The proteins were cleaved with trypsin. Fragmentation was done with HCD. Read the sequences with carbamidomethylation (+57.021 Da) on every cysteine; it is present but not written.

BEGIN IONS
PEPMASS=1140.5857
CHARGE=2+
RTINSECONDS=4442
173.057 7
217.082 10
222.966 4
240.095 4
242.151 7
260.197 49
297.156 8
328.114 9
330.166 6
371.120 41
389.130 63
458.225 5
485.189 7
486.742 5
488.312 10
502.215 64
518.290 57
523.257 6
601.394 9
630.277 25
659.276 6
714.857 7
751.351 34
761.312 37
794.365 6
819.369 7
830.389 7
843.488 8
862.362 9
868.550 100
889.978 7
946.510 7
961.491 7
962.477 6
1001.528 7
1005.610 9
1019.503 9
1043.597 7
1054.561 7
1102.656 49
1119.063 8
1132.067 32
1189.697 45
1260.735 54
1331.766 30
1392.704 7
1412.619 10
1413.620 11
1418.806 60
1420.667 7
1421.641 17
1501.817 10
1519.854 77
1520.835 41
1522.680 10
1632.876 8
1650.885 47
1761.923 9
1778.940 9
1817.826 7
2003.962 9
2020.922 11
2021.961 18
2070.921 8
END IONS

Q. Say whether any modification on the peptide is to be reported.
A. Yes, the following: carbamylation on the N-terminus.

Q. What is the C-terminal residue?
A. Lysine, symbol K.

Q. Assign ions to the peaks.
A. 260.197 y2 +LK, 488.312 y4 +LD, 601.394 y5 +L, 868.550 y8 +PGL, 1005.610 y9 +H, 1102.656 y10 +P, 1189.697 y11 +S, 1260.735 y12 +A, 1331.766 y13 +A, 1418.806 y14 +S, 1519.854 y15 +T, 1650.885 y16 +M, 1778.940 y17 +Q, 889.978 y17(2+), 946.510 y18(2+) +L, 1054.561 y20(2+) +SE, 173.057 b1 +[+43.0058]-E, 389.130 b3 +SE, 502.215 b4 +L, 630.277 b5 +Q, 761.312 b6 +M, 862.362 b7 +T, 1412.619 b13, 1501.817 y15-H2O, 1632.876 y16-H2O, 1761.923 y17-NH3, 371.120 b3-H2O, 2003.962 b19-NH3, 1132.067 parent-NH3(2+), 217.082 internal SE, 242.151 internal LQ, 330.166 internal SEL, 458.225 internal SELQ, 1413.620 b13 iso1

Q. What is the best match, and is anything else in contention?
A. [+43.0058]-ESELQMTSAASPHPGLLLDLK (0.99)